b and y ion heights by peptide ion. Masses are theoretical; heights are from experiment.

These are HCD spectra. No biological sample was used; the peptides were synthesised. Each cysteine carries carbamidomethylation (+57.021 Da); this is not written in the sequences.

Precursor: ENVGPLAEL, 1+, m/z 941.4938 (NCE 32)
542.318 -> 100 [y_5]
599.340 -> 47 [y_6]
244.093 -> 36 [b_2]
681.357 -> 22 [b_7]
332.182 -> 21 [y_3]
400.183 -> 14 [b_4]
610.320 -> 14 [b_6]
810.399 -> 13 [b_8]
343.161 -> 12 [b_3]
698.408 -> 9 [y_7]
497.235 -> 5 [b_5]
132.102 -> 4 [y_1]
445.266 -> 4 [y_4]

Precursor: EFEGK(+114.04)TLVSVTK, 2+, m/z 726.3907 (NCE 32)
434.261 -> 100 [y_4]
747.461 -> 82 [y_7]
248.160 -> 78 [y_2]
1046.620 -> 43 [y_9]
533.329 -> 42 [y_5]
646.413 -> 35 [y_6]
277.118 -> 32 [b_2]
147.113 -> 26 [y_1]
347.229 -> 18 [y_3]
1175.663 -> 18 [y_10]
989.599 -> 12 [y_8]
523.814 -> 10 [y_9²⁺]
495.303 -> 9 [y_8²⁺]
661.869 -> 6 [y_11²⁺]
406.161 -> 5 [b_3]
588.335 -> 5 [y_10²⁺]
705.320 -> 4 [b_5]
806.368 -> 2 [b_6]
919.452 -> 2 [b_7]
1018.520 -> 2 [b_8]
463.182 -> 1 [b_4]
1105.552 -> 1 [b_9]

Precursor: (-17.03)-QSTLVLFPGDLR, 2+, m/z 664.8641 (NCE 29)
817.457 -> 100 [y_7]
413.203 -> 90 [b_4]
557.304 -> 88 [y_5]
512.271 -> 82 [b_5]
704.373 -> 76 [y_6]
288.203 -> 28 [y_2]
625.356 -> 22 [b_6]
916.525 -> 21 [y_8]
300.119 -> 4 [b_3]
460.251 -> 3 [y_4]
175.119 -> 2 [y_1]
352.690 -> 2 [y_6²⁺]
772.424 -> 2 [b_7]

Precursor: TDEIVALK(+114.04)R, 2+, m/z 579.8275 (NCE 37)
700.446 -> 100 [y_5]
601.378 -> 76 [y_4]
217.082 -> 63 [b_2]
346.124 -> 62 [b_3]
813.531 -> 29 [y_6]
175.119 -> 18 [y_1]
530.341 -> 18 [y_3]
942.573 -> 16 [y_7]
417.257 -> 10 [y_2]
459.209 -> 7 [b_4]
1057.600 -> 3 [y_8]
350.727 -> 1 [y_5²⁺]
742.398 -> 1 [b_7]

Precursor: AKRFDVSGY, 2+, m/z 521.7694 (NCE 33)
182.081 -> 100 [y_1]
618.336 -> 84 [b_5]
239.103 -> 71 [y_2]
861.458 -> 55 [b_8]
717.404 -> 45 [b_6]
804.436 -> 34 [b_7]
431.233 -> 19 [b_8²⁺]
843.400 -> 18 [y_7]
326.135 -> 16 [y_3]
309.672 -> 14 [b_5²⁺]
402.722 -> 12 [b_7²⁺]
356.240 -> 8 [b_3]
359.206 -> 7 [b_6²⁺]
486.251 -> 4 [y_8²⁺]
503.309 -> 4 [b_4]
971.495 -> 2 [y_8]
200.139 -> 1 [b_2]

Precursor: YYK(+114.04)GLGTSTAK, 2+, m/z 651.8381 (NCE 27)
734.404 -> 100 [y_8]
976.542 -> 58 [y_9]
488.775 -> 50 [y_9²⁺]
569.272 -> 47 [b_3]
570.306 -> 39 [y_10²⁺]
564.299 -> 30 [y_6]
677.383 -> 11 [y_7]
327.134 -> 10 [b_2]
739.377 -> 10 [b_5]
406.230 -> 6 [y_4]
1139.605 -> 6 [y_10]
147.113 -> 5 [y_1]
218.150 -> 4 [y_2]
507.277 -> 4 [y_5]
626.293 -> 4 [b_4]
319.198 -> 3 [y_3]
1156.563 -> 3 [b_10]
796.399 -> 2 [b_6]
897.446 -> 2 [b_7]
1085.526 -> 2 [b_9]

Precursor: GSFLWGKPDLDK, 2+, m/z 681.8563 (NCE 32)
587.304 -> 100 [y_5]
958.499 -> 97 [y_8]
772.420 -> 93 [y_7]
292.129 -> 54 [b_3]
147.113 -> 42 [y_1]
405.213 -> 30 [b_4]
262.140 -> 28 [y_2]
375.224 -> 26 [y_3]
479.753 -> 18 [y_8²⁺]
536.295 -> 18 [y_9²⁺]
715.398 -> 16 [y_6]
1071.583 -> 16 [y_9]
591.293 -> 14 [b_5]
609.830 -> 9 [y_10²⁺]
648.314 -> 7 [b_6]
988.489 -> 7 [b_9]
1216.600 -> 7 [b_11]
1101.573 -> 5 [b_10]
145.061 -> 4 [b_2]
490.251 -> 4 [y_4]
776.409 -> 4 [b_7]
1218.652 -> 4 [y_10]
653.346 -> 3 [y_11²⁺]

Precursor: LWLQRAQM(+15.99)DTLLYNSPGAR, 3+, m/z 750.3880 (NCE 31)
764.369 -> 100 [y_7]
877.453 -> 74 [y_8]
601.305 -> 60 [y_6]
300.171 -> 52 [b_2]
975.497 -> 47 [y_17²⁺]
400.230 -> 27 [y_4]
630.314 -> 27 [b_10²⁺]
487.262 -> 25 [y_5]
990.537 -> 19 [y_9]
896.510 -> 13 [b_7]
1259.620 -> 10 [b_10]
1372.704 -> 10 [b_11]
175.119 -> 9 [y_1]
918.955 -> 9 [y_16²⁺]
1091.584 -> 9 [y_10]
697.414 -> 8 [b_5]
579.790 -> 7 [b_9²⁺]
768.452 -> 7 [b_6]
1068.536 -> 7 [y_18²⁺]
854.925 -> 6 [y_15²⁺]
413.255 -> 4 [b_3]
522.276 -> 3 [b_8²⁺]
1158.572 -> 3 [b_9]
1206.611 -> 3 [y_11]
200.619 -> 2 [y_4²⁺]
303.178 -> 2 [y_3]

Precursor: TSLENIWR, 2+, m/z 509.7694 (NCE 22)
830.452 -> 100 [y_6]
717.368 -> 93 [y_5]
189.087 -> 86 [b_2]
415.730 -> 71 [y_6²⁺]
588.325 -> 69 [y_4]
361.198 -> 57 [y_2]
175.119 -> 20 [y_1]
431.214 -> 19 [b_4]
474.282 -> 19 [y_3]
459.246 -> 17 [y_7²⁺]
917.484 -> 17 [y_7]
302.171 -> 11 [b_3]
658.341 -> 9 [b_6]
545.257 -> 6 [b_5]
844.420 -> 2 [b_7]

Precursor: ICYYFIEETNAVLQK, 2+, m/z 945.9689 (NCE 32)
274.122 -> 100 [b_2]
1031.537 -> 54 [y_9]
437.185 -> 48 [b_3]
1144.621 -> 46 [y_10]
1291.689 -> 41 [y_11]
388.255 -> 37 [y_3]
1454.753 -> 23 [y_12]
902.494 -> 21 [y_8]
487.324 -> 20 [y_4]
773.452 -> 19 [y_7]
1617.816 -> 16 [y_13]
672.404 -> 14 [y_6]
275.171 -> 12 [y_2]
558.361 -> 12 [y_5]
747.317 -> 12 [b_5]
147.113 -> 7 [y_1]
600.249 -> 7 [b_4]
860.401 -> 2 [b_6]
1404.614 -> 1 [b_11]

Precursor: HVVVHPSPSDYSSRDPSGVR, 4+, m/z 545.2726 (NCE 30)
711.834 -> 100 [y_13²⁺]
536.253 -> 35 [y_15³⁺]
515.294 -> 30 [y_5]
803.876 -> 30 [y_15²⁺]
572.330 -> 28 [b_5]
562.278 -> 24 [y_10²⁺]
378.711 -> 21 [b_7²⁺]
474.892 -> 21 [y_13³⁺]
755.350 -> 21 [y_14²⁺]
435.271 -> 20 [b_4]
237.135 -> 14 [b_2]
286.669 -> 12 [b_5²⁺]
336.203 -> 12 [b_3]
681.008 -> 8 [y_19³⁺]
528.267 -> 7 [b_10²⁺]
647.985 -> 7 [y_18³⁺]
663.308 -> 7 [y_12²⁺]
175.119 -> 6 [y_1]
555.266 -> 5 [b_15³⁺]
619.792 -> 5 [y_11²⁺]
581.940 -> 4 [y_16³⁺]
335.195 -> 2 [b_6²⁺]
614.962 -> 1 [y_17³⁺]
872.406 -> 1 [y_16²⁺]

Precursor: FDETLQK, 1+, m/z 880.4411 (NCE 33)
493.193 -> 100 [b_4]
263.103 -> 88 [b_2]
275.171 -> 73 [y_2]
392.145 -> 71 [b_3]
388.255 -> 67 [y_3]
489.303 -> 53 [y_4]
618.346 -> 45 [y_5]
606.277 -> 31 [b_5]
147.113 -> 16 [y_1]
733.373 -> 15 [y_6]
734.336 -> 9 [b_6]